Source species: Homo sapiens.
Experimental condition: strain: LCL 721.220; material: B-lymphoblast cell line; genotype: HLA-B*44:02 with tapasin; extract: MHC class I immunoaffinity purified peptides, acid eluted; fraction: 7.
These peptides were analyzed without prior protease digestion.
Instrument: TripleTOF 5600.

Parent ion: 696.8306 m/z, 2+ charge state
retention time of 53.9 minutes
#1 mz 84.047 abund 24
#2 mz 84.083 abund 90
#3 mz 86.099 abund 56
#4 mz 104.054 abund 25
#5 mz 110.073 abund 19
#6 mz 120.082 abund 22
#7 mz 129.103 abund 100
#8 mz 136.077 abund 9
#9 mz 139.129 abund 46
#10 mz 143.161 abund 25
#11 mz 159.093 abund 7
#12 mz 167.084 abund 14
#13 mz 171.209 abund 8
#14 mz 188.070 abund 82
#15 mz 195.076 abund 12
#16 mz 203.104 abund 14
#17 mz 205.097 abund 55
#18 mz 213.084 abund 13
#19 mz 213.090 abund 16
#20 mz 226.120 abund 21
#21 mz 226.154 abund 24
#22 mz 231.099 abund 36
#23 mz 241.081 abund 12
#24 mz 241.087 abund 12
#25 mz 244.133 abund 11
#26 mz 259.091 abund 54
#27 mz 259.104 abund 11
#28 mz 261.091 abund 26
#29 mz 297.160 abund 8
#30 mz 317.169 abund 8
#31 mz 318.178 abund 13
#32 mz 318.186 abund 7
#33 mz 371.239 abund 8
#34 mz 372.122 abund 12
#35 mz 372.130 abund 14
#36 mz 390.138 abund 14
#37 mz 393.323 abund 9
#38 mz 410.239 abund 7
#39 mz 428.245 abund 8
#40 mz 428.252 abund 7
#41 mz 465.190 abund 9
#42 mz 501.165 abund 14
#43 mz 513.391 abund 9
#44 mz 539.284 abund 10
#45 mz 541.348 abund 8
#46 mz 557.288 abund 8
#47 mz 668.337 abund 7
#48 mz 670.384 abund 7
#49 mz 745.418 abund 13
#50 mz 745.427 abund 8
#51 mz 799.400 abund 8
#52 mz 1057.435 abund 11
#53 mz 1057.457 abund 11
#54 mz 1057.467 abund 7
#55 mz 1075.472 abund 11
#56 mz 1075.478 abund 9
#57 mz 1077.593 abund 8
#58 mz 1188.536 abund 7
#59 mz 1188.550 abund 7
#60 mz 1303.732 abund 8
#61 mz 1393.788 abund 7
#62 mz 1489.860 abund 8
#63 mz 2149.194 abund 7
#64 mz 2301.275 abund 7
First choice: EEMEEADKLLW, 0.99
Modified residues: none
Molecular formula: C61H93N13O22S
Calculated monoisotopic mass: 1391.6279 Da
Cleavages seen: 5 of 10
Protein: KICSTOR complex protein ITFG2 (ITFG2, Q969R8)
Protein positions: 289-299
Species: Homo sapiens
Measured neutral mass: 1391.647 Da
Order taken from the database: A6-L9
Matched peaks: {"immonium L/I": 86.099, "y1": 205.097, "b2": 259.091, "a2": 231.099, "immonium M": 104.054, "b3": 390.138, "b4-H2O": 501.165, "y2": 318.178, "b3-H2O": 372.122, "b2-H2O": 241.081, "b9": 1075.472, "b9-H2O": 1057.457, "y4-H2O": 541.348, "y6": 745.427, "immonium W": 159.093, "b10": 1188.550, "internal ADKL": 428.252}